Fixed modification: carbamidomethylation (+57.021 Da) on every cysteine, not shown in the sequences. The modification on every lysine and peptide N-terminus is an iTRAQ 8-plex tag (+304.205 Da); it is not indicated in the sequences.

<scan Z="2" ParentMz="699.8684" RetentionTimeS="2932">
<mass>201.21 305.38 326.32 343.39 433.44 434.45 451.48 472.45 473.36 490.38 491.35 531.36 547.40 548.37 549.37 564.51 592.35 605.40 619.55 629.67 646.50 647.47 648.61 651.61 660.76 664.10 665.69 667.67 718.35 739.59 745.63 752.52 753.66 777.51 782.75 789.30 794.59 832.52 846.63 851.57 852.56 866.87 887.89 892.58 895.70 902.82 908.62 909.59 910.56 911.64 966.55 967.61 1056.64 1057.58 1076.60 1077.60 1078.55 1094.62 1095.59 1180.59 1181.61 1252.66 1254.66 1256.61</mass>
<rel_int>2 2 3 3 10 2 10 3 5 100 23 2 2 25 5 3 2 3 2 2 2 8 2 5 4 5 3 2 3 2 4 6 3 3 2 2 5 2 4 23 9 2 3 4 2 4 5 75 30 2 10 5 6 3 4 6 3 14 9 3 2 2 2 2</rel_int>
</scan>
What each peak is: y3 at 343.39, y4 at 490.38, y5 at 605.40, y6 at 752.52, y7 at 851.57, y8 at 966.55, b1 at 433.44, b2 at 548.37, b3 at 647.47, b4 at 794.59, b5 at 909.59, b6 at 1056.64, y3-NH3 at 326.32, y4-NH3 at 473.36, b2-NH3 at 531.36, b4-NH3 at 777.51, b5-NH3 at 892.58, a3 at 619.55, b1 M+1 at 434.45, y4 M+1 at 491.35, b2 M+1 at 549.37, b3 M+1 at 648.61, y6 M+1 at 753.66, y7 M+1 at 852.56, b5 M+1 at 910.56, y8 M+1 at 967.61, b6 M+1 at 1057.58
Peptide: QDVFDFPAR (99%)
Calculated monoisotopic mass: 1397.7246 Da
Mass error: -1.7 ppm
Bonds covered: 6 of 8
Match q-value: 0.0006
From protein: Nuclear pore membrane glycoprotein 210 (Nup210, P11654)
Precursor neutral mass: 1397.722 Da
Residues the ladder does not order: P7-R9

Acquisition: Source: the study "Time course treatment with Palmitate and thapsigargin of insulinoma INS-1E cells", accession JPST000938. organism=Rattus rattus. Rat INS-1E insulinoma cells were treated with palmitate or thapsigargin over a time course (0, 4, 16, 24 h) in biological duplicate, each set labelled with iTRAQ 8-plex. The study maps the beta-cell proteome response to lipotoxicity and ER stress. Sample details: material: INS-1E insulinoma cells; strain: INS-1E. Protein digestion was performed with trypsin. These are CID spectra acquired on LTQ Orbitrap Velos. Fragment m/z values are accurate only to about 0.5.